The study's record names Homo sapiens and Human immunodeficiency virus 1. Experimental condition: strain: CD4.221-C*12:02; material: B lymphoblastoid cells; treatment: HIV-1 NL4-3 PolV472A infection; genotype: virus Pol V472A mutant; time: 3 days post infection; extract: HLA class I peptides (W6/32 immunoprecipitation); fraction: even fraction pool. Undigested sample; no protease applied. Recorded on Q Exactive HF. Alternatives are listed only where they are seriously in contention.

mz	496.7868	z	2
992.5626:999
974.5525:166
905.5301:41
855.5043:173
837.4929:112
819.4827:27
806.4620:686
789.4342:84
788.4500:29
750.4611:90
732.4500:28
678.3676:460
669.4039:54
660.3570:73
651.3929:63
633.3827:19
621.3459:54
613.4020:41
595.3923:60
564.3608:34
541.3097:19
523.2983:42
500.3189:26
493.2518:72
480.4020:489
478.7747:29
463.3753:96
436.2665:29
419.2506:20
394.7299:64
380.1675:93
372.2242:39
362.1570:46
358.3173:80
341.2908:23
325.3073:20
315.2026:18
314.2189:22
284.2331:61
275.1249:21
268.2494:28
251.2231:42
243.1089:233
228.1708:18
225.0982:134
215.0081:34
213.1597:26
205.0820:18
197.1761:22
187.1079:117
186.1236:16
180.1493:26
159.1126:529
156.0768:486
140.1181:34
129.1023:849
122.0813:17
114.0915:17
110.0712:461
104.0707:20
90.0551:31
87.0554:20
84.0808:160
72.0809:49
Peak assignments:
ion	m/z
y1	156.0768
y2	243.1089
y3	380.1675
y4	493.2518
y5	621.3459
y6	678.3676
y7	806.4620
y8	905.5301
b2	187.1079
b3	315.2026
b4	372.2242
b5	500.3189
b6	613.4020
b7	750.4611
b8	837.4929
b8++	419.2506
y2-H2O	225.0982
y3-H2O	362.1570
y6-H2O	660.3570
y7-H2O	788.4500
y7-NH3	789.4342
y7-H2O++	394.7299
b6-H2O	595.3923
b7-H2O	732.4500
b8-H2O	819.4827
a2	159.1126
precursor	992.5626
internal KG	186.1236
internal VK	228.1708
internal KGK	314.2189
internal GKIH	436.2665
immonium V	72.0809
immonium K-NH3	84.0808
immonium H	110.0712
First choice: SVKGKIHSH
Conf.: confident, 99%
PTMs: none
Monoisotopic mass: 991.5563 Da
Backbone bonds with an ion: 8 of 8
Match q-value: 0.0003
Protein match: Fibronectin type-III domain-containing protein 3A (FNDC3A, Q9Y2H6)
Taxon: Homo sapiens
Stretches of unproven order: none